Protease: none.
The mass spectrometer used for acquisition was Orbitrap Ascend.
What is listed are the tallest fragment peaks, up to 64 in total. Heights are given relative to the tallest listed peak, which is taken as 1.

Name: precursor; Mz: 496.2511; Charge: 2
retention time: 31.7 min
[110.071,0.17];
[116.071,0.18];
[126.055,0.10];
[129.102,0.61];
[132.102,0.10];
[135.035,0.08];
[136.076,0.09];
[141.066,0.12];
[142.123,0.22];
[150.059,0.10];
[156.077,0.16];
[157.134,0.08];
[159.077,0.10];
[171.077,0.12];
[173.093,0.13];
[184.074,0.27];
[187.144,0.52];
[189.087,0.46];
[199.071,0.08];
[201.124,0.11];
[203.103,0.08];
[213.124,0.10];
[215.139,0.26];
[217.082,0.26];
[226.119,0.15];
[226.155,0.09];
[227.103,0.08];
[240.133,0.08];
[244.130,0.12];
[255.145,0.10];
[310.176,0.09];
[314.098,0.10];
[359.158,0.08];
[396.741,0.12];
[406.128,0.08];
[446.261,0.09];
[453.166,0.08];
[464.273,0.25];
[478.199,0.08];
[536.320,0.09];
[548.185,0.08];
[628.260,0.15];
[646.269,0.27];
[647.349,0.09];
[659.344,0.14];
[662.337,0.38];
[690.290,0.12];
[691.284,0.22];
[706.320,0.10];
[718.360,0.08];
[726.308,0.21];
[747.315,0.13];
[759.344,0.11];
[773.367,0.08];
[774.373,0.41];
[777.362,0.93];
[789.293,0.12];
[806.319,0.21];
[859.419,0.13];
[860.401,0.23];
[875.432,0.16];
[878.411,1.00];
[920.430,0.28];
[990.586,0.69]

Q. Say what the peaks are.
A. y1 (132.102); a2 (187.144); b2 (215.139); y4 (446.261); y6 (662.337); y7 (777.362); b8 (860.401); y8 (878.411)

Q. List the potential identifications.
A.
- ITDSEDKAL: high, 98%

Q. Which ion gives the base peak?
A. Peak at m/z 878.411, assigned y8: the last 8 residues (TDSEDKAL), charge 1+.

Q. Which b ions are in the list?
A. b2 and b8.

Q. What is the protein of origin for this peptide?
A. Basigin (BSG, P35613), residues 258 to 266.

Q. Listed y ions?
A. y1, y4, y6, y7 and y8.